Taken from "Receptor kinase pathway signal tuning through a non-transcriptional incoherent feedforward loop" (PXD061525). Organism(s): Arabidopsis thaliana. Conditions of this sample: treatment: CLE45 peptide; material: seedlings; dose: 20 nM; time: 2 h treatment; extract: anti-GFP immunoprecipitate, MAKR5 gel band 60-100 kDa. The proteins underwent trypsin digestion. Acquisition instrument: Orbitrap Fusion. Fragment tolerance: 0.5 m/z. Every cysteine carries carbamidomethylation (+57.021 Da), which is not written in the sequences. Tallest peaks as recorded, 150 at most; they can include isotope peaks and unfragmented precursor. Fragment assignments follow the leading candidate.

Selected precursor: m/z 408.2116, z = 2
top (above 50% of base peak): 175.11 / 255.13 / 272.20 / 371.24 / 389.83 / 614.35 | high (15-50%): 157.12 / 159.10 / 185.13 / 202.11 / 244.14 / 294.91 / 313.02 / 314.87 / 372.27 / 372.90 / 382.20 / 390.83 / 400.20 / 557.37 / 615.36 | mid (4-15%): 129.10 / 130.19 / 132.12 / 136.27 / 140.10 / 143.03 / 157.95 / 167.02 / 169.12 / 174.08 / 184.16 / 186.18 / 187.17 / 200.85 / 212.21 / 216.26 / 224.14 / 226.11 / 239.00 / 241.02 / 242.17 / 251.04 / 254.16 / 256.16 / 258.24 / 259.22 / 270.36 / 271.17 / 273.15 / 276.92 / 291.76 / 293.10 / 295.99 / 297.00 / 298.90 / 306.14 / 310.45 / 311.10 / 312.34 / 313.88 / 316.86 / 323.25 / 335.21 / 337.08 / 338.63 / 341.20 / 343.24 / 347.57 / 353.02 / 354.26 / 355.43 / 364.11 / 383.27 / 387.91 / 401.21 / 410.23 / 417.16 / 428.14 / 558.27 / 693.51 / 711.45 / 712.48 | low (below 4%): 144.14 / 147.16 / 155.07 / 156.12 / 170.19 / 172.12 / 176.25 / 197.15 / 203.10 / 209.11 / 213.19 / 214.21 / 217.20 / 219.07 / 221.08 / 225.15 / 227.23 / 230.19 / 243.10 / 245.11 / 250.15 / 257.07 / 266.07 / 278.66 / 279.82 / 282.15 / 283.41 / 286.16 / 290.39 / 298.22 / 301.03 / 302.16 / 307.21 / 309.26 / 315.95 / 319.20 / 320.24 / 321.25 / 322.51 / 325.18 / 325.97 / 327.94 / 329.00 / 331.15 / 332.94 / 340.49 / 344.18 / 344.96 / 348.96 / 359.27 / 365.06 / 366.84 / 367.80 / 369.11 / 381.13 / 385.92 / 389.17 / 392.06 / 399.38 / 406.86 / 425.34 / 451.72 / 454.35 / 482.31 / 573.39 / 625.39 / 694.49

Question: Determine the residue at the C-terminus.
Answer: It is arginine (R).

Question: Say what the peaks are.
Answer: 157.12 -> y1-H2O, 159.10 -> immonium W, 174.08 -> a2, 175.11 -> y1, 185.13 -> b2-NH3, 202.11 -> b2, 254.16 -> y2-H2O, 255.13 -> y2-NH3, 272.20 -> y2, 354.26 -> y3-NH3, 371.24 -> y3, 372.27 -> y3 M+1, 400.20 -> parent-NH3++, 428.14 -> b4-NH3, 557.37 -> y4, 558.27 -> y4 M+1, 614.35 -> y5, 615.36 -> y5 M+1

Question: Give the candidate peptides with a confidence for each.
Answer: SNGWVPR (fairly confident)

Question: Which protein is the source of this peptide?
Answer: Eukaryotic translation initiation factor isoform 4G-1 (EIF(ISO)4G1, Q93ZT6), residues 439 to 445; number of other genes with the same peptide: 1.

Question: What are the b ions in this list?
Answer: b2.